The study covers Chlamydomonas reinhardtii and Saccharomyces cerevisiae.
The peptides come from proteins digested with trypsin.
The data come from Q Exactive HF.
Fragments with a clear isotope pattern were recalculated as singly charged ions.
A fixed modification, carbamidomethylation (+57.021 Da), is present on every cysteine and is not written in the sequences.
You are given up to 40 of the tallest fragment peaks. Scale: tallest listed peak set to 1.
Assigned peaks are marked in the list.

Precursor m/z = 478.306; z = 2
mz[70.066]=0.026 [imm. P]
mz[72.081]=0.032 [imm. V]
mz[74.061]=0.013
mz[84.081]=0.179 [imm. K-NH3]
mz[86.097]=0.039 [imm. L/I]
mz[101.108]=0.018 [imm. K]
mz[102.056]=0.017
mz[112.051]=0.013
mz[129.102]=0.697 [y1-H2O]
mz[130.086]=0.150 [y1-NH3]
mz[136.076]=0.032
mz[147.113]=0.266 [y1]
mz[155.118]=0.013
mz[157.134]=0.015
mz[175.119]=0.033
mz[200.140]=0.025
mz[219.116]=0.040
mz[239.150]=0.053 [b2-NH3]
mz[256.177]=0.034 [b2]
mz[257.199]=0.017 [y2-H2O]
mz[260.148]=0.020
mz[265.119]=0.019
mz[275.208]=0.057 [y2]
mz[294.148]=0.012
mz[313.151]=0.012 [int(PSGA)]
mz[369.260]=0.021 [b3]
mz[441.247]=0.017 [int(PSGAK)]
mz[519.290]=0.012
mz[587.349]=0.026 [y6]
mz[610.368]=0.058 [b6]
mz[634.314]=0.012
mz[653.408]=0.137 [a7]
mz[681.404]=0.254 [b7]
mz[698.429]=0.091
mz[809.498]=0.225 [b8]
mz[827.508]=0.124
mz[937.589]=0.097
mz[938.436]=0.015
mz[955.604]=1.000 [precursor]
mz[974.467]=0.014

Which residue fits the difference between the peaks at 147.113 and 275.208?
The gap is 128.095, which matches lysine (K), residue mass 128.095.

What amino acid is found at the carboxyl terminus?
It is lysine (K).

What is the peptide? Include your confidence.
VRLPSGAKK
Estimated confidence: firm

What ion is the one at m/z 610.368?
Identity of m/z 610.368: b6 - the first 6 residues (VRLPSG), charge 1+.